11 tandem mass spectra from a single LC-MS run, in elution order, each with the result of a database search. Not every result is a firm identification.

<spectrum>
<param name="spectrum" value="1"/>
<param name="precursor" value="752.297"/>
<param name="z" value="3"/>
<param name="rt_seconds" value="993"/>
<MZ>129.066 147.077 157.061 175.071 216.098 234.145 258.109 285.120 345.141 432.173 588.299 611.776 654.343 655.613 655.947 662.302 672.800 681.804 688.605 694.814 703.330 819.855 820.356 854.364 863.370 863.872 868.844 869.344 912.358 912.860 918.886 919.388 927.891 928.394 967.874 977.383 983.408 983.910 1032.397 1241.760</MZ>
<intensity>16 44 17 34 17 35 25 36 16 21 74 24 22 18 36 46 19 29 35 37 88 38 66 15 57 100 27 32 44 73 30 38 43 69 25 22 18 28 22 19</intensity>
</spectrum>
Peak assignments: 147.077: a2, 157.061: b2-18, 175.071: b2, 216.098: internal-SQ, 234.145: y2, 258.109: internal-QE, 285.120: b3-18, 345.141: internal-SQE, 432.173: b4, 588.299: y5, 611.776: y11-98^2, 662.302: y12-98^2, 819.855: y15-98^2, 820.356: y15-98^2 13C, 863.370: y16-98^2, 863.872: y16-98^2 13C, 868.844: y15^2, 869.344: y15^2 13C, 912.358: y16^2, 912.860: y16^2 13C, 927.891: y17-98^2, 928.394: y17-98^2 13C, 967.874: y17-18^2, 1032.397: y18-17^2
Candidates:
  SSQESGEETGS[Phospho]QENHPQESK 0.85
Share of listed intensity explained: 68%

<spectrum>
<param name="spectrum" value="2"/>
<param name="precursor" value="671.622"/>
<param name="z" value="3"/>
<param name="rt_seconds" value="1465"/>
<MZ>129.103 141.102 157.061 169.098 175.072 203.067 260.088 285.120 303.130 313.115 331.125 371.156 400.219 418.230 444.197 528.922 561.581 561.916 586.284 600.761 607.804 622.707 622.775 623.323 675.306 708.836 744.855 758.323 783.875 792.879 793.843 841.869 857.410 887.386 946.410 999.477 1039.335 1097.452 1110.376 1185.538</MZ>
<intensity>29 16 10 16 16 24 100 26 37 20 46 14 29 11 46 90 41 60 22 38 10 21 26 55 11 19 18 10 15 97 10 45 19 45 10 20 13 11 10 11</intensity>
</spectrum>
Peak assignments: 129.103: y1-18, 141.102: internal-AP-28, 169.098: internal-AP, 175.072: a2, 203.067: b2, 260.088: b3, 285.120: y5^2, 303.130: a4, 313.115: b4-18, 331.125: b4, 371.156: internal-PASD, 400.219: y4-98, 586.284: internal-PASDSK, 607.804: y13-98^2, 622.775: b14^2, 708.836: y15-98^2, 792.879: y17-98^2, 841.869: y17^2, 999.477: y11-98, 1097.452: y11
Candidates:
  SDGAPASDSKPGSSEAAPS[Phospho]SK 0.35
  SDGAPASDSKPGSS[Phospho]EAAPSSK 0.20
  SDGAPASDSKPGSSEAAPSS[Phospho]K 0.20
  SDGAPASDSKPGS[Phospho]SEAAPSSK 0.15
Too few site-determining ions to place the modification firmly.

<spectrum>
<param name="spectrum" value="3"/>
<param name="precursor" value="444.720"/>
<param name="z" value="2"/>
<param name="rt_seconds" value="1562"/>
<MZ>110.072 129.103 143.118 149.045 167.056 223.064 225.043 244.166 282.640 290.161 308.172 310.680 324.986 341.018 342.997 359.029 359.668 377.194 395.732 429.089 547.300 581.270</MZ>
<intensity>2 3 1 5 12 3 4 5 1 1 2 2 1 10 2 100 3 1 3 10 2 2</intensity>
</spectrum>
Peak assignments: 110.072: immonium H, 129.103: y1-18, 143.118: a2, 244.166: y2, 290.161: b3-18, 308.172: b3, 310.680: y6-98^2, 359.668: y6^2, 395.732: prec-98^2, 547.300: b6-98, 581.270: y5
Candidates:
  GLHVGT[Phospho]PK 0.90
Share of listed intensity explained: 14%

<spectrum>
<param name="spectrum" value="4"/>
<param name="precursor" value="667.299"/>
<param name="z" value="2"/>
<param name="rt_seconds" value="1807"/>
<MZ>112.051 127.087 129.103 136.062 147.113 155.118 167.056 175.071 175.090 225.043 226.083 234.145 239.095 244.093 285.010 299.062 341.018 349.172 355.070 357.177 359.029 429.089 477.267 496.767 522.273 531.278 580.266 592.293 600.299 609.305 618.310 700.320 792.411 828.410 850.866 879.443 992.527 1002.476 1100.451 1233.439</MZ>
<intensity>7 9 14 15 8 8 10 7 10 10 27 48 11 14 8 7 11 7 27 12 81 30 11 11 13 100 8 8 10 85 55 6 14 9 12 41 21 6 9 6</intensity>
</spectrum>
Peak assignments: 129.103: y1-18, 147.113: y1, 175.071: b2, 234.145: y2, 244.093: b3-98, 349.172: y3, 357.177: b4-98, 477.267: y4, 496.767: y9^2, 531.278: y10-98^2, 580.266: y10^2, 592.293: y5, 618.310: prec-98^2, 792.411: y7, 879.443: y8, 992.527: y9, 1002.476: b10-98, 1100.451: b10
Candidates:
  SSS[Phospho]ISSIDKDSK 0.99
Share of listed intensity explained: 49%

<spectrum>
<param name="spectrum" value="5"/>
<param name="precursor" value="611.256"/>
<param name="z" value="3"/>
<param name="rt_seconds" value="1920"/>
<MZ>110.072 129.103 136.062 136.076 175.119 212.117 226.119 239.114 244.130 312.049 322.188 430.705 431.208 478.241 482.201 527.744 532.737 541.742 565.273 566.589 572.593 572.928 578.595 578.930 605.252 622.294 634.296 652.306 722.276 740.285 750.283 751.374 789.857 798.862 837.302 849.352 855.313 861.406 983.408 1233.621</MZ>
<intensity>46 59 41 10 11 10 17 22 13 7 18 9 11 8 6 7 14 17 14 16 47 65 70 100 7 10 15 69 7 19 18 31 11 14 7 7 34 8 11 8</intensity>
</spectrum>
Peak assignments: 110.072: immonium H, 175.119: y1, 239.114: b2, 244.130: internal-DK, 322.188: y2, 478.241: y4-98, 482.201: b4, 532.737: b9-18^2, 541.742: b9^2, 565.273: y5-98, 578.595: prec-98^3, 578.930: prec-98^3 13C, 605.252: prec-18^3, 652.306: y6-98, 722.276: b6-18, 740.285: b6, 750.283: y6, 751.374: y7-98, 798.862: y14-98^2, 837.302: b7-18, 849.352: y7, 855.313: b7, 983.408: b8
Candidates:
  HTENEEDKVSSSS[Phospho]FR 0.65
  HTENEEDKVSSS[Phospho]SFR 0.30
Too few site-determining ions to place the modification firmly.

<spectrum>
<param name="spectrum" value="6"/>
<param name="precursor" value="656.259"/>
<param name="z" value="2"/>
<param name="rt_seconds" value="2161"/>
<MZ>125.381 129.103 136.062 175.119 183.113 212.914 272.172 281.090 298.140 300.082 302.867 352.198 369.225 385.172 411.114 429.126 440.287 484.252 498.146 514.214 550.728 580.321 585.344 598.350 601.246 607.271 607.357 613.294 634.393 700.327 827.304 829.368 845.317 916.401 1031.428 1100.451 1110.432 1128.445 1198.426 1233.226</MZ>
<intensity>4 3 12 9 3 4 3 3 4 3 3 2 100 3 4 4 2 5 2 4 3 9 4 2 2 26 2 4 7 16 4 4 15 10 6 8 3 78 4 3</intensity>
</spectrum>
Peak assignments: 175.119: y1, 183.113: b2-98, 272.172: y2, 281.090: b2, 298.140: b3-98, 352.198: y3-17, 369.225: y3, 385.172: b4-98, 484.252: y4, 514.214: b5-98, 550.728: y10-98^2, 601.246: b6-98, 607.271: prec-98^2, 613.294: y5, 700.327: y6, 829.368: y7, 845.317: b8-98, 916.401: y8, 1031.428: y9, 1100.451: y10-98, 1198.426: y10
Candidates:
  IS[Phospho]DSESEDPPR 0.99
Share of listed intensity explained: 60%

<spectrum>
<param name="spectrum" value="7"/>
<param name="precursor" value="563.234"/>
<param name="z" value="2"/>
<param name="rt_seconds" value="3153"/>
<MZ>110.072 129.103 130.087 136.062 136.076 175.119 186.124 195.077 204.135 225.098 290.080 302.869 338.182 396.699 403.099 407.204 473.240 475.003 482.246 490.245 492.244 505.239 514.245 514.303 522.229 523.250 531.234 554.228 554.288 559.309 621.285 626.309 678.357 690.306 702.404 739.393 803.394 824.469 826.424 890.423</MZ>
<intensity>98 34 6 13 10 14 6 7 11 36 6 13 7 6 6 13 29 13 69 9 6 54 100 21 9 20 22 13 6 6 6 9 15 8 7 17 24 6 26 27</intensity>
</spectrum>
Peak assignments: 110.072: immonium H, 175.119: y1, 225.098: b2, 338.182: b3, 407.204: b4-98, 490.245: y4, 514.245: prec-98^2, 531.234: prec-64^2, 554.228: prec-18^2, 621.285: y5, 690.306: y6-98, 803.394: y7-98, 890.423: y8-98
Candidates:
  HSIS[Phospho]MPAM[Oxidation]R 0.95
Share of listed intensity explained: 47%

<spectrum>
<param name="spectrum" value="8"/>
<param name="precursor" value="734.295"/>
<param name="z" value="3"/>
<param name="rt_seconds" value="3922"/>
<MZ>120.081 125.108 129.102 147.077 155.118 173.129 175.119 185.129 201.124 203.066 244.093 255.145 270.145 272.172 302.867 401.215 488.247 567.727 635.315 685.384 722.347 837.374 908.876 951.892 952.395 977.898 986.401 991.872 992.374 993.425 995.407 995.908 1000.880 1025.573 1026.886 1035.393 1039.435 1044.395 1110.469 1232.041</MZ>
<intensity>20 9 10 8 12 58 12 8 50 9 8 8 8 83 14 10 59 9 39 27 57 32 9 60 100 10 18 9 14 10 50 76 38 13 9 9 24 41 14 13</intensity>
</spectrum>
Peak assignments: 120.081: immonium F, 173.129: a2, 175.119: y1, 201.124: b2, 203.066: internal-SD, 255.145: y2-17, 270.145: b3-18, 272.172: y2, 401.215: y3, 488.247: y4, 635.315: y5, 722.347: y6, 837.374: y7, 951.892: y17-98^2, 952.395: y8, 991.872: y17-18^2, 992.374: y17-17^2, 993.425: b9-98, 995.407: y18-98^2, 995.908: y18-98^2 13C, 1000.880: y17^2, 1035.393: y18-18^2, 1039.435: y9, 1044.395: y18^2, 1110.469: y10
Candidates:
  LSSSDRYS[Phospho]DASDDSFSEPR 0.60
  LSSS[Phospho]DRYSDASDDSFSEPR 0.30
  LSS[Phospho]SDRYSDASDDSFSEPR 0.05
Too few site-determining ions to place the modification firmly.

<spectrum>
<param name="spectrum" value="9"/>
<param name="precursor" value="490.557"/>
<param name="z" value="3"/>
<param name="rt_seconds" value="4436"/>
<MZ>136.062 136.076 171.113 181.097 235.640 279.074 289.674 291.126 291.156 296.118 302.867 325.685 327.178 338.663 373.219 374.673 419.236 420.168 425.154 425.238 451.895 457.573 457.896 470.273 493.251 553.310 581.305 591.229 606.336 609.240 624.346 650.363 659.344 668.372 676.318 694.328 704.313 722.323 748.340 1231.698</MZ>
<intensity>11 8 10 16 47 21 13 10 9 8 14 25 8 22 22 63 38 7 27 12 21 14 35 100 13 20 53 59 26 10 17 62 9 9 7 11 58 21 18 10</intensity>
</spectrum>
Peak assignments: 235.640: y4^2, 279.074: internal-T[Phospho]P, 296.118: b5-18^2, 325.685: y6-98^2, 327.178: b3-98, 373.219: y3, 374.673: y6^2, 425.154: b3, 457.896: prec-98^3, 470.273: y4, 553.310: y5-98, 591.229: b5-18, 609.240: b5, 624.346: b6-98, 650.363: y6-98, 694.328: a6, 704.313: b6-18, 722.323: b6, 748.340: y6
Candidates:
  SRT[Phospho]PSLPT[Phospho]PPTR 0.60
  S[Phospho]RTPSLPT[Phospho]PPTR 0.40
Too few site-determining ions to place the modification firmly.

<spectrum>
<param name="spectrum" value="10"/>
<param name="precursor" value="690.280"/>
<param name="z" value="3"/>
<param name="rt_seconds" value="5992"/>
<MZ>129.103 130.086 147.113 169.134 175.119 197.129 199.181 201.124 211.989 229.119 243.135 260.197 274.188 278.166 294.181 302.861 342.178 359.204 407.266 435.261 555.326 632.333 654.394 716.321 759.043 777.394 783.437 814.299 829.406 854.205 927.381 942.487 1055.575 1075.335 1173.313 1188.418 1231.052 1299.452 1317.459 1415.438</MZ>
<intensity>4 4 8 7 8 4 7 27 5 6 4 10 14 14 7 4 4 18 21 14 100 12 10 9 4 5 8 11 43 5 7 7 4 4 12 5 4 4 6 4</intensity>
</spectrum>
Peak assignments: 169.134: internal-VP-28, 175.119: y1, 197.129: internal-VP, 201.124: internal-DL-28, 229.119: internal-DL, 243.135: internal-LE, 278.166: y5^2, 294.181: internal-PVP, 342.178: y3-17, 359.204: y3, 555.326: y5, 654.394: y6, 783.437: y7, 1075.335: b10-98, 1173.313: b10, 1188.418: b11-98, 1317.459: b12-98, 1415.438: b12
Candidates:
  GDSES[Phospho]EEDEDLEVPVPSR 0.55
  GDS[Phospho]ESEEDEDLEVPVPSR 0.35
Too few site-determining ions to place the modification firmly.

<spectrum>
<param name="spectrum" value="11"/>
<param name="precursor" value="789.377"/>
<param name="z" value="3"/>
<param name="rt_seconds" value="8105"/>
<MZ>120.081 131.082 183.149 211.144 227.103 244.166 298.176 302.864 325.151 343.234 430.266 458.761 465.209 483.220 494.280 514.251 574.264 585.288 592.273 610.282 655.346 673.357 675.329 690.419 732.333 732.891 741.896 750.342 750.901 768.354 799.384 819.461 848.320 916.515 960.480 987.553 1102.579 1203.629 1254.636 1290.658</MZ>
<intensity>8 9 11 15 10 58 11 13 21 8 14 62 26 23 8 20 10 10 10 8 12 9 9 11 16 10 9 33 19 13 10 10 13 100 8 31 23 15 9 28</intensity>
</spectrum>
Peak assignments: 120.081: immonium F, 183.149: internal-PL-28, 211.144: internal-PL, 227.103: internal-PE, 244.166: y2, 298.176: internal-PLS, 325.151: b4-98, 343.234: y3, 430.266: y4, 458.761: y8^2, 483.220: b6-98, 494.280: y9^2, 514.251: internal-PLSTD, 585.288: internal-PLSTDA, 673.357: internal-PEFLSV, 690.419: y6, 741.896: y14-18^2, 750.901: y14^2, 768.354: b9-98, 819.461: y7, 848.320: b9-18, 916.515: y8, 987.553: y9, 1102.579: y10, 1203.629: y11, 1290.658: y12
Candidates:
  S[Phospho]APSSAPSTPLSTDAPEFLSVPK 0.30
  SAPS[Phospho]SAPSTPLSTDAPEFLSVPK 0.30
  SAPSS[Phospho]APSTPLSTDAPEFLSVPK 0.20
  SAPSSAPS[Phospho]TPLSTDAPEFLSVPK 0.10
Too few site-determining ions to place the modification firmly.

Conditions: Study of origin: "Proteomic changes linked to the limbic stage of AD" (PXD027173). Derived from Homo sapiens. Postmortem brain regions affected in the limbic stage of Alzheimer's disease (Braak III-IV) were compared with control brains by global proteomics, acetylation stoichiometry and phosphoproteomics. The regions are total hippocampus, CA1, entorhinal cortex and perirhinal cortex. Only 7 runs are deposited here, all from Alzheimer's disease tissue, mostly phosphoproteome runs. The peptides come from proteins digested with trypsin. Recorded with HCD fragmentation (instrument: Q Exactive HF).